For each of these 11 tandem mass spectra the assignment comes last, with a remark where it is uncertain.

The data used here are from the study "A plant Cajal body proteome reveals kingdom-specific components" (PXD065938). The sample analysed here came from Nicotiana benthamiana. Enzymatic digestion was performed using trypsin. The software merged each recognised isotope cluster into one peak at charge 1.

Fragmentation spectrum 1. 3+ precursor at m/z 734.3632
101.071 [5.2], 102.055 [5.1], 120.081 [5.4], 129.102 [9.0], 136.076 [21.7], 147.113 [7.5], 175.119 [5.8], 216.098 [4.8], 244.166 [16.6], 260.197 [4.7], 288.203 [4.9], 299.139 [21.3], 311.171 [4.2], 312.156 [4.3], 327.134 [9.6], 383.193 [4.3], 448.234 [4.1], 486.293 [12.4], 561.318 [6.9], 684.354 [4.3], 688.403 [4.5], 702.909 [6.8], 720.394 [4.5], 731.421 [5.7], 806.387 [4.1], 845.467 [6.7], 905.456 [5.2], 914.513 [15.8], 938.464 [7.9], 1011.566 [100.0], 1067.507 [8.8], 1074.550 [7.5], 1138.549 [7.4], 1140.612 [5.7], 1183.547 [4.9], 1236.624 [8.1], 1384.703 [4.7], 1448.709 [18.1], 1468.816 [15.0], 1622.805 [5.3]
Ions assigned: y1 at 175.12, y2 at 288.20, y3 at 448.23, y4 at 561.32, y6 at 731.42, y7 at 845.47, immonium E at 102.06
Possible identities:
  VAM[+15.9949]HVLTTDNEENGLIC[+57.0215]IR, 90%
PTMs: oxidation on M3 and carbamidomethylation on C17 | Chemical formula: C91H153N27O32S2 | Intensity explained: 10% | Bond coverage: 6 of 18 | Measured neutral mass: 2200.068 Da

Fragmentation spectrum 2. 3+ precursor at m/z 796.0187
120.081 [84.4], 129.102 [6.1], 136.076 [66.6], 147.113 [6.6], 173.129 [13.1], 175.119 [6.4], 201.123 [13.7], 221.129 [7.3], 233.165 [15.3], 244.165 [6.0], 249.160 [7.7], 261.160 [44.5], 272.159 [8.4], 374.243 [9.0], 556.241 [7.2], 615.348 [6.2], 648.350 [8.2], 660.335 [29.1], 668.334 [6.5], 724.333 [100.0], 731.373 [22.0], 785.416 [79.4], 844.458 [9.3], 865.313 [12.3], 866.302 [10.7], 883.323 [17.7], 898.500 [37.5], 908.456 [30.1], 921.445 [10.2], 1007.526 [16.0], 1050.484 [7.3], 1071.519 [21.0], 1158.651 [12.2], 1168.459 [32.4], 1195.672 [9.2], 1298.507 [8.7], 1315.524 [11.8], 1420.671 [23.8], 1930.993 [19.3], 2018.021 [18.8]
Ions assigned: y1 at 147.11, y4 at 556.24, y6 at 724.33, y8 at 908.46, y9 at 1071.52, b7 at 883.32, b10 at 1168.46, b11 at 1315.52, y1-H2O at 129.10, y6-CH4SO at 660.34, y7-CH4SO at 731.37, y8-CH4SO at 844.46, b7-H2O at 865.31, b7-NH3 at 866.30, b11-NH3 at 1298.51, immonium F at 120.08, immonium Y at 136.08
Possible identities:
  QYNM[+15.9949]DNTLDGFYIAPAFM[+15.9949]DK, 80%
  QYNM[+15.9949]DNTLDGFYIAPSFMDK, 10%
Measured neutral mass: 2385.034 Da

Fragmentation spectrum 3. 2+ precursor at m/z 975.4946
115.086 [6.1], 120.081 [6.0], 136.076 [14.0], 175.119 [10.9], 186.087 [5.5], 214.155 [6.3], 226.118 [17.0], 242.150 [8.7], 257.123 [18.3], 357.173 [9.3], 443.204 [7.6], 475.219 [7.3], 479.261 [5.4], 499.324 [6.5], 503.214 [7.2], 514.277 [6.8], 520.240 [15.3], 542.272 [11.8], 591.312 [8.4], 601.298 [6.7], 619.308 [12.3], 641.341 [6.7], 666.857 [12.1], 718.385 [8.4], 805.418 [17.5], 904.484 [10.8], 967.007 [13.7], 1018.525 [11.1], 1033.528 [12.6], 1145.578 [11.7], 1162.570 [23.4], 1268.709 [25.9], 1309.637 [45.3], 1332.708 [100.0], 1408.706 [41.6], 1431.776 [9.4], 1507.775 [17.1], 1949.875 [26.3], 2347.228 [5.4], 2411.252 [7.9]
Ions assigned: y1 at 175.12, y7 at 718.39, y8 at 805.42, y9 at 904.48, y10 at 1033.53, y11 at 1162.57, y12 at 1309.64, y13 at 1408.71, y14 at 1507.78, b2 at 186.09, b3 at 257.12, b4 at 443.20, b5 at 542.27, b6 at 641.34, a5 at 514.28, immonium F at 120.08
Possible identities:
  GQAWVVFEEVSSASNALR, 90%
PTMs: none | Chemical formula: C86H132N24O28 | Intensity explained: 41% | Bond coverage: 11 of 17 | Measured neutral mass: 1948.975 Da

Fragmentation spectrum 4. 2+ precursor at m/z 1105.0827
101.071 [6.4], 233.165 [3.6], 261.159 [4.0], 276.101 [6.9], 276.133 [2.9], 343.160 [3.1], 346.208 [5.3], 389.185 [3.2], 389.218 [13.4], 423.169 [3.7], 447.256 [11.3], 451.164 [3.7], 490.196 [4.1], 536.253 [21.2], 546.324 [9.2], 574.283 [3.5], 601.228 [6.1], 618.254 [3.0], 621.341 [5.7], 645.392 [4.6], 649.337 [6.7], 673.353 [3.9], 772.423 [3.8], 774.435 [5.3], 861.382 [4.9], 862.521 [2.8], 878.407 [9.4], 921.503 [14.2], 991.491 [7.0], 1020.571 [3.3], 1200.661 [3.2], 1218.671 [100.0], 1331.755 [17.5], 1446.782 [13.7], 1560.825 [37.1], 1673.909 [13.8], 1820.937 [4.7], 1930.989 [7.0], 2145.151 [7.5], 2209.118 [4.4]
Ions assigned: y4 at 346.21, y5 at 447.26, y6 at 546.32, y7 at 645.39, y8 at 774.44, y9 at 921.50, y10 at 1020.57, y12 at 1218.67, y13 at 1331.76, y14 at 1446.78, y15 at 1560.83, y16 at 1673.91, y17 at 1820.94, b2 at 261.16, b3 at 389.22, b4 at 536.25, b5 at 649.34, b7 at 878.41, b8 at 991.49, y12-H2O at 1200.66, y18-H2O at 1930.99, b7-NH3 at 861.38, a2 at 233.17, a5 at 621.34, int QM[+15.9949] at 276.10, int FQ at 276.13, int IND at 343.16, int QM[+15.9949]I at 389.19, int FQM[+15.9949] at 423.17, int M[+15.9949]IND at 490.20, int PTVFE at 574.28, int PTVFEV at 673.35, immonium Q at 101.07
Possible identities:
  LFQM[+15.9949]INDLPTVFEVVTGAAK, 99%
PTMs: oxidation on M4 | Chemical formula: C101H161N23O30S | Intensity explained: 92% | Bond coverage: 14 of 19 | Measured neutral mass: 2208.151 Da

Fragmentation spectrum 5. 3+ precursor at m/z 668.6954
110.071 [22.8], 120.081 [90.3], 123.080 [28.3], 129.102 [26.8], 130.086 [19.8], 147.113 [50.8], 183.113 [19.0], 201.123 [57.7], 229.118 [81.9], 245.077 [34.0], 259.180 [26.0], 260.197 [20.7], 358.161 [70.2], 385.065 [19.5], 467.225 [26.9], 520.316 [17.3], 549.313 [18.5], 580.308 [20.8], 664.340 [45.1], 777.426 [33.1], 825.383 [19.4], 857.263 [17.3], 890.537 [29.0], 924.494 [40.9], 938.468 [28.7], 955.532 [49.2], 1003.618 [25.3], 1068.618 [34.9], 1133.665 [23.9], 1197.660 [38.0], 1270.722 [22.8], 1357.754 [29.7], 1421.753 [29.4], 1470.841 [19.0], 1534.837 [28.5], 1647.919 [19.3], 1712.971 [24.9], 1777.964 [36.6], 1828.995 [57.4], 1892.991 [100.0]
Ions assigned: y1 at 147.11, y2 at 260.20, y4 at 520.32, b2 at 229.12, b3 at 358.16, y1-H2O at 129.10, y1-NH3 at 130.09, y8-CH4SO at 890.54, y9-CH4SO at 1003.62, a2 at 201.12, int LSHE at 467.23, immonium H at 110.07, immonium F at 120.08
Possible identities:
  IDEILSHEISSFLM[+15.9949]LIK, 90%
PTMs: oxidation on M14 | Chemical formula: C91H150N20O28S | Intensity explained: 38% | Bond coverage: 5 of 16 | Measured neutral mass: 2003.064 Da

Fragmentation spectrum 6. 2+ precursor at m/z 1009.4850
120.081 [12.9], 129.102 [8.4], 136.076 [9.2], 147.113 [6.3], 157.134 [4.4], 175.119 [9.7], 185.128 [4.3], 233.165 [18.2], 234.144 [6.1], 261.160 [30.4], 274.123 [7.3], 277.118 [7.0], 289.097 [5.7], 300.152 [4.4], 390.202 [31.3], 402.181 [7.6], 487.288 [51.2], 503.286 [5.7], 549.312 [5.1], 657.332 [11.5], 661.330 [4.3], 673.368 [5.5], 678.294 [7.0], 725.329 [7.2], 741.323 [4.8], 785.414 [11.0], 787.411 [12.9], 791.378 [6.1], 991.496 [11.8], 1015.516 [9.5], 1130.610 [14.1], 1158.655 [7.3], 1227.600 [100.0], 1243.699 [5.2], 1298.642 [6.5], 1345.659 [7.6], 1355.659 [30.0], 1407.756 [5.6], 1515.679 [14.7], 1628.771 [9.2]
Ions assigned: y1 at 147.11, y2 at 234.14, y5 at 487.29, y6 at 673.37, y7 at 787.41, y9 at 1015.52, y11 at 1227.60, y12 at 1298.64, y13 at 1355.66, y14 at 1515.68, b2 at 261.16, b3 at 390.20, b4 at 503.29, b7 at 791.38, y1-H2O at 129.10, a2 at 233.17, int LC[+57.0215] at 274.12, int FE at 277.12, int C[+57.0215]GA at 289.10, int LC[+57.0215]GA at 402.18, int PDEVNW at 741.32, immonium F at 120.08
Possible identities:
  IFELC[+57.0215]GAPDEVNWPGVSK, 99%
PTMs: carbamidomethylation on C5 | Chemical formula: C91H136N22O28S | Intensity explained: 74% | Bond coverage: 12 of 17 | Measured neutral mass: 2016.955 Da

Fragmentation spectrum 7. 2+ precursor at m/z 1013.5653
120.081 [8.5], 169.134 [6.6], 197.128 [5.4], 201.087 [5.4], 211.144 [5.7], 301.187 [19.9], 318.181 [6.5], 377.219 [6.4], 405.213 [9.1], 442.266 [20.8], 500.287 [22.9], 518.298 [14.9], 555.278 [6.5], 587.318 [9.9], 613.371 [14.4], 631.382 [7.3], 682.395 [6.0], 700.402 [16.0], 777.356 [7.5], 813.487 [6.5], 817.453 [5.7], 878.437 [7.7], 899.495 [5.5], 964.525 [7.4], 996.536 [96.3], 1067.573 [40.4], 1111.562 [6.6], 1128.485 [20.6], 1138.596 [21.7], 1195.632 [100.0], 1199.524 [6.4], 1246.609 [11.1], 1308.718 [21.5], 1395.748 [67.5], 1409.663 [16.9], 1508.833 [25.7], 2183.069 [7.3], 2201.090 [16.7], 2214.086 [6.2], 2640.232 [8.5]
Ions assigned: y4 at 442.27, y10 at 996.54, y11 at 1067.57, y13 at 1195.63, y14 at 1308.72, y15 at 1395.75, y16 at 1508.83, b4 at 405.21, b5 at 518.30, b6 at 631.38, b5-H2O at 500.29, b6-H2O at 613.37, b7-H2O at 700.40, b8-H2O at 813.49, a4 at 377.22, int GFL at 318.18, int PGALTD at 555.28, immonium F at 120.08
Possible identities:
  TVGFLISLGAAPGALTDPTPK, 99%
PTMs: none | Chemical formula: C93H152N22O28 | Intensity explained: 70% | Bond coverage: 8 of 20 | Measured neutral mass: 2025.116 Da

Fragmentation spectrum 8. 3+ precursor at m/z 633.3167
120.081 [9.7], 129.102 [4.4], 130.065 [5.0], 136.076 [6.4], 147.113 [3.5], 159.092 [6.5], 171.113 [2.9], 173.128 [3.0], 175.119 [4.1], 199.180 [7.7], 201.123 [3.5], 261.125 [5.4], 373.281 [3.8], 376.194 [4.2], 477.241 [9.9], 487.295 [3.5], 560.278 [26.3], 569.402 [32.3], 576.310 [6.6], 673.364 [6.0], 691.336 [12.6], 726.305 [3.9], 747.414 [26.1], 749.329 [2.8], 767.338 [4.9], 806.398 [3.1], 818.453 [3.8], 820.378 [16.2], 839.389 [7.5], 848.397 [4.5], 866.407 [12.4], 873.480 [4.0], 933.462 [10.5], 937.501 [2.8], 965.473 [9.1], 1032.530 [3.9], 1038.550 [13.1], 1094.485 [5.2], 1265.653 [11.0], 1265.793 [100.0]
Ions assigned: y1 at 175.12, y3 at 376.19, y5 at 560.28, y6 at 673.36, y8 at 873.48, b7 at 726.31, b8 at 839.39, b10-H2O at 1094.49, immonium W at 159.09
Possible identities:
  LHGDSSEIWSIIPSSNR, 90%
PTMs: none | Chemical formula: C82H128N24O28 | Intensity explained: 16% | Bond coverage: 7 of 16 | Measured neutral mass: 1896.928 Da
Likely interfering peptide: NKM[+15.9949]EFTVVLEDVTSNR, 3+, precursor 633.32. Ions: y4 at 477.24, y5 at 576.31, y6 at 691.34, b6 at 767.34, y7 at 820.38, b7 at 866.41, y8 at 933.46, b8 at 965.47, y9 at 1032.53

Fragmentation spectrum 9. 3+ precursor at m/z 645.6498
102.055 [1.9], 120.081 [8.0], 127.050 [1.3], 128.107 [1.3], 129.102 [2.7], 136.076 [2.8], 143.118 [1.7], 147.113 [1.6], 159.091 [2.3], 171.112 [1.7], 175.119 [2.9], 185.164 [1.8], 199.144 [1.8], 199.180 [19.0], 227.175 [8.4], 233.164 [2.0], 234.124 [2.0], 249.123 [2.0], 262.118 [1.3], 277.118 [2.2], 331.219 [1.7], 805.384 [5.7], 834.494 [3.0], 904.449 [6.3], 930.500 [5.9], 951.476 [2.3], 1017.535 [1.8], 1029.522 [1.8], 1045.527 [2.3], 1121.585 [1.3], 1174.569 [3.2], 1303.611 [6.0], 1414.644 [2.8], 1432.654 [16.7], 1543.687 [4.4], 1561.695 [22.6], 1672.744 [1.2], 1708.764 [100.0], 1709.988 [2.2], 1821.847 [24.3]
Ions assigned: y1 at 175.12, y2 at 331.22, y7 at 930.50, y8 at 1045.53, y9 at 1174.57, y10 at 1303.61, y11 at 1432.65, y12 at 1561.70, y13 at 1708.76, y14 at 1821.85, b2 at 227.18, y11-H2O at 1414.64, y12-H2O at 1543.69, a2 at 199.18, int FE-CO at 249.12, int FE at 277.12, immonium E at 102.06, immonium F at 120.08
Possible identities:
  ILFEEEEDVIEEERR, 99%
PTMs: none | Chemical formula: C83H131N21O32 | Intensity explained: 82% | Bond coverage: 10 of 14 | Measured neutral mass: 1933.928 Da

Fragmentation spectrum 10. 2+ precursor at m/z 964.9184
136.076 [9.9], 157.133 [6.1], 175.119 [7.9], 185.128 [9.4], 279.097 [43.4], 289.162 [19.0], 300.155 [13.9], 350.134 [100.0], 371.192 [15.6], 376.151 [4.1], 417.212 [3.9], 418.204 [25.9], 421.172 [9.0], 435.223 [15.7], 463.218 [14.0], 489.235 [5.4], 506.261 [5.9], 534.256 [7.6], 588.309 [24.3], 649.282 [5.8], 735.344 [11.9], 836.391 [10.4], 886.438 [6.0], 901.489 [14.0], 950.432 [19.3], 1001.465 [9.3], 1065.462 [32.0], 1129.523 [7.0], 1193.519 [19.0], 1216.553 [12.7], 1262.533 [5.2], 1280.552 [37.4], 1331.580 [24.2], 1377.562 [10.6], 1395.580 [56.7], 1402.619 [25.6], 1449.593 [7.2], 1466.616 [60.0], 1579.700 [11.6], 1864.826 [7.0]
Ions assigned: y1 at 175.12, y2 at 289.16, y3 at 418.20, y5 at 588.31, y6 at 735.34, y7 at 836.39, y8 at 950.43, y9 at 1065.46, y10 at 1193.52, y11 at 1280.55, y12 at 1395.58, y13 at 1466.62, y14 at 1579.70, b2 at 279.10, b3 at 350.13, b4 at 463.22, b5 at 534.26, b6 at 649.28, y8-CH4SO at 886.44, y9-CH4SO at 1001.47, y10-CH4SO at 1129.52, y11-CH4SO at 1216.55, y11-H2O at 1262.53, y12-CH4SO at 1331.58, y12-H2O at 1377.56, y13-CH4SO at 1402.62, y13-NH3 at 1449.59, a4 at 435.22, a5 at 506.26, int AL-CO at 157.13, int AL at 185.13, int DAL at 300.16, int DALA at 371.19, immonium Y at 136.08
Possible identities:
  YDALADSQDNTM[+15.9949]GLENR, 99%
PTMs: oxidation on M12 | Chemical formula: C77H121N23O33S | Intensity explained: 94% | Bond coverage: 14 of 16 | Measured neutral mass: 1927.822 Da

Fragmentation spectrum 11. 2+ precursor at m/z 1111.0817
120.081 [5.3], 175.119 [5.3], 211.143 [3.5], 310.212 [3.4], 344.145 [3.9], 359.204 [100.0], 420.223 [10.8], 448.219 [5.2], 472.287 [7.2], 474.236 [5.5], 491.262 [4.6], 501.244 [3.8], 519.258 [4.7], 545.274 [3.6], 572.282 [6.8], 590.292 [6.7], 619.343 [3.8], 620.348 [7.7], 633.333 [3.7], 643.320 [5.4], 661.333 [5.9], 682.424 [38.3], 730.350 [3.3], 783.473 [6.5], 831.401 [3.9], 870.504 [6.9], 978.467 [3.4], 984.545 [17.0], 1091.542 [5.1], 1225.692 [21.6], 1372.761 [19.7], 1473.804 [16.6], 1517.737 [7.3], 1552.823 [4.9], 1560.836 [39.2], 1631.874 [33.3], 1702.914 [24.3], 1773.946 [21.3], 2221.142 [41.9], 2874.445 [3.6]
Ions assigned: y1 at 175.12, y3 at 359.20, y4 at 472.29, y6 at 682.42, y7 at 783.47, y8 at 870.50, y9 at 984.55, y11 at 1225.69, y12 at 1372.76, y13 at 1473.80, y14 at 1560.84, y15 at 1631.87, y16 at 1702.91, y17 at 1773.95, b5 at 448.22, b6 at 519.26, b7 at 590.29, b8 at 661.33, b6-H2O at 501.24, b7-H2O at 572.28, b8-H2O at 643.32, b9-H2O at 730.35, b10-H2O at 831.40, b11-H2O at 978.47, b12-H2O at 1091.54, a5 at 420.22, a6 at 491.26, a8 at 633.33, int PL at 211.14, immonium F at 120.08
Possible identities:
  FGSGVAAASTFLQNSTPLIPSR, 99%
PTMs: none | Chemical formula: C99H157N27O31 | Intensity explained: 84% | Bond coverage: 14 of 21 | Measured neutral mass: 2220.149 Da